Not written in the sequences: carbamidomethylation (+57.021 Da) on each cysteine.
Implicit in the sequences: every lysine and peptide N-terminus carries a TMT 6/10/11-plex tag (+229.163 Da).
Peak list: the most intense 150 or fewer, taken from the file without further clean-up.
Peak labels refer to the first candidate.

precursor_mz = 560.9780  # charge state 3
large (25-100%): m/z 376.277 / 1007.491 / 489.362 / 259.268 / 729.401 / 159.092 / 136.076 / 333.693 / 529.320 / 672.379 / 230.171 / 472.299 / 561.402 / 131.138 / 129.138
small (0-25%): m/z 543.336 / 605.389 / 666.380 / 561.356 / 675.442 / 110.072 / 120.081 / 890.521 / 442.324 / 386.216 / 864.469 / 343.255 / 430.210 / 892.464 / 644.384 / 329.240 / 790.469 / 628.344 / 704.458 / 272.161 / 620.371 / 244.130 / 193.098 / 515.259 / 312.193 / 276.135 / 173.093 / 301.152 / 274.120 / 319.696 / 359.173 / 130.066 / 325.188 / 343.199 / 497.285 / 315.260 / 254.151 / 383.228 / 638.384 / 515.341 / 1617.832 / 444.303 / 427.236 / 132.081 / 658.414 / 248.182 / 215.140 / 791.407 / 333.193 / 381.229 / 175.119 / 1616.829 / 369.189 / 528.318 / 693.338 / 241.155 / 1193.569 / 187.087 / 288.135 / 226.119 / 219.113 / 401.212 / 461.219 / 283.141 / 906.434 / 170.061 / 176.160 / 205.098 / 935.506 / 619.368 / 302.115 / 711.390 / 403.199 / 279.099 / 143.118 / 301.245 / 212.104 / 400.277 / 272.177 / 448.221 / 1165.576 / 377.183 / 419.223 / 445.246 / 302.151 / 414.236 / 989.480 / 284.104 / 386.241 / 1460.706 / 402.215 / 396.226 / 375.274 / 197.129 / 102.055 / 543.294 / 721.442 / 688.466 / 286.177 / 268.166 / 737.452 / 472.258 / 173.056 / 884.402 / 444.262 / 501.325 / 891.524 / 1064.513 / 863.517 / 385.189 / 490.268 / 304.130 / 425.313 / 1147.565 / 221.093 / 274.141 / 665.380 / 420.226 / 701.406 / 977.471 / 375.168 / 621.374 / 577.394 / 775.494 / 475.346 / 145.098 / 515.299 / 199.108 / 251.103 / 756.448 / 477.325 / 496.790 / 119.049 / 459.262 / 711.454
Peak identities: 136.076 immonium Y, 230.171 intact tag, 131.138 reporter, 129.138 reporter, 605.389 b3, 890.521 b6, 442.324 b2, 386.216 y3, 329.240 b1, 628.344 y5, 704.458 b4, 515.259 y4, 791.407 y6, 175.119 y1, 369.189 y3-NH3, 906.434 y7, 301.245 a1, 102.055 immonium E, 891.524 b6 iso1, 977.471 y8, 577.394 a3, 775.494 b5
Proposed sequence: VIYVADYIEPNR (90%)
Precursor mass error: +2.1 ppm; Bonds covered: 10 of 11; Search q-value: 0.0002; Protein match: Bis(5'-nucleosyl)-tetraphosphatase, symmetrical (yqeK, P54456); Location: 122-133; Order not shown by the fragments: P10-N11

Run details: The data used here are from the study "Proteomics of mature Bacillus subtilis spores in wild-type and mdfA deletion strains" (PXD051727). The sample derives from Bacillus subtilis PY79. Conditions of this sample: strain: PY79; material: mature spores; extract: high pH reversed-phase peptide fraction; fraction: 4. The enzyme used for digestion was trypsin. The experiment used Orbitrap Fusion as its mass spectrometer.